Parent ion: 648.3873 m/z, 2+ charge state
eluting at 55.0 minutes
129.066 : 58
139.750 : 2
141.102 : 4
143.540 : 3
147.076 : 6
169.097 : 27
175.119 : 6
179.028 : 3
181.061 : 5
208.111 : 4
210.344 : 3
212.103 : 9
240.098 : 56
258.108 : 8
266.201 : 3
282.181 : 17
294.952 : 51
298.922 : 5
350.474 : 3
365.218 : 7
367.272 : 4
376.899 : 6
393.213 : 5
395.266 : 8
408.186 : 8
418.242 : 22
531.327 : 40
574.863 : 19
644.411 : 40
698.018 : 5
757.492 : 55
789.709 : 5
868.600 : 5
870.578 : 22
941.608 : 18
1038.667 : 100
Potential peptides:
- (+42.01)-SQPAILLLTAAR	99%
PTMs: acetylation on the N-terminus | Chemical formula: C58H102N16O17 | Mass error: -0.6 ppm | Share of listed intensity explained: 70% | Backbone bonds with an ion: 8 of 11 | From protein: Torsin-1A-interacting protein 1 (TOR1AIP1, Q5JTV8) | Protein's organism: Homo sapiens | Neutral mass: 1294.760 Da | Order not shown by the fragments: S1-Q2, T9-A11
Peak assignments:
| m/z | ion |
|---|---|
| 175.119 | y1 |
| 418.242 | y4 |
| 531.327 | y5 |
| 644.411 | y6 |
| 757.492 | y7 |
| 870.578 | y8 |
| 941.608 | y9 |
| 1038.667 | y10 |
| 258.108 | b2 |
| 574.863 | y11-H2O^2 |
| 240.098 | b2-H2O |
| 408.186 | b4-H2O |
| 141.102 | internal PA-CO |
| 169.097 | internal PA |
| 282.181 | internal PAI |
| 395.266 | internal PAIL |

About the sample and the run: The biological material was derived from Homo sapiens. The peptides result from digestion with trypsin. The peptide ions were fragmented by HCD.